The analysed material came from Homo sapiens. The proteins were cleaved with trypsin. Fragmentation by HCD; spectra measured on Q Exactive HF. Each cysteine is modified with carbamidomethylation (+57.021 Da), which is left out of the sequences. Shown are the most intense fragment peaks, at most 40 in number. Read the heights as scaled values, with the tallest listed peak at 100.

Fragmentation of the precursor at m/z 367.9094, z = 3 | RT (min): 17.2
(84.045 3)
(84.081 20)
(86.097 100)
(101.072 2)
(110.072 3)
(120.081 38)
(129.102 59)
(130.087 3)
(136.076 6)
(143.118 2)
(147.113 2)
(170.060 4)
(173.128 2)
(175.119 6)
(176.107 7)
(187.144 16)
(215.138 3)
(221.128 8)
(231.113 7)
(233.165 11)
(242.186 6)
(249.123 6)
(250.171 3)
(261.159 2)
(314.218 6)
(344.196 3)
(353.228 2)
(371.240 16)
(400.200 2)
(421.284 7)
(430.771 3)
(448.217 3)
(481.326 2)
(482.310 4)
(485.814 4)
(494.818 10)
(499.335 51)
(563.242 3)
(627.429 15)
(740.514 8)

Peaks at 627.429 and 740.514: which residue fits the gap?
The gap amounts to 113.085; the matching residue is leucine or isoleucine (L/I) at residue mass 113.084.

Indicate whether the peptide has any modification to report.
Nope.

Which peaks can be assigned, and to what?
147.113 y1 +K, 499.335 y4 +PVR, 250.171 y4++, 627.429 y5 +K, 314.218 y5++, 740.514 y6 +L, 421.284 y7++ +T, 494.818 y8++ +F, 261.159 b2 +IF, 129.102 y1-H2O, 130.087 y1-NH3, 481.326 y4-H2O, 482.310 y4-NH3, 485.814 y8-H2O++, 344.196 b3-H2O, 233.165 a2, 187.144 TL-CO internal, 215.138 TL internal, 221.128 FT-CO internal, 231.113 FT-H2O internal, 242.186 LK internal, 249.123 FT internal, 353.228 PVR internal, 84.081 imm(K-NH3), 86.097 imm(L/I), 120.081 imm(F)

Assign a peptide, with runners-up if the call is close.
1. IFTLKPVRK - very strong